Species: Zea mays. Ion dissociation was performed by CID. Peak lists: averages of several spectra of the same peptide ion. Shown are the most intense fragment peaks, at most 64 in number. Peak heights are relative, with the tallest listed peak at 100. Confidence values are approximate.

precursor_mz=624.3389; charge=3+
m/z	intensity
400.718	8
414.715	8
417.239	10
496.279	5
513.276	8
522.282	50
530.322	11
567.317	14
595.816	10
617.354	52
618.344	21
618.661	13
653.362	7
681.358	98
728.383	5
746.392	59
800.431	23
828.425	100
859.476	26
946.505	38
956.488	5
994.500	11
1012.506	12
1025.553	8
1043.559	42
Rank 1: IRPEANFPSLESLIER - confident
Molecular formula: C83H135N23O26 | Monoisotopic mass: 1869.9949 Da | Explained intensity: 93% | Backbone bonds with an ion: 10 of 15 | Stretches of unproven order: I1-E4, I14-R16
What each peak is: [(417.239, "y3"), (530.322, "y4"), (617.354, "y5"), (746.392, "y6"), (859.476, "y7"), (946.505, "y8"), (1043.559, "y9"), (522.282, "y9²⁺"), (595.816, "y10²⁺"), (496.279, "b4"), (567.317, "b5"), (681.358, "b6"), (828.425, "b7"), (414.715, "b7²⁺"), (1012.506, "b9"), (728.383, "y6-H2O"), (1025.553, "y9-H2O"), (513.276, "y9-H2O²⁺"), (994.500, "b9-H2O"), (653.362, "a6"), (800.431, "a7")]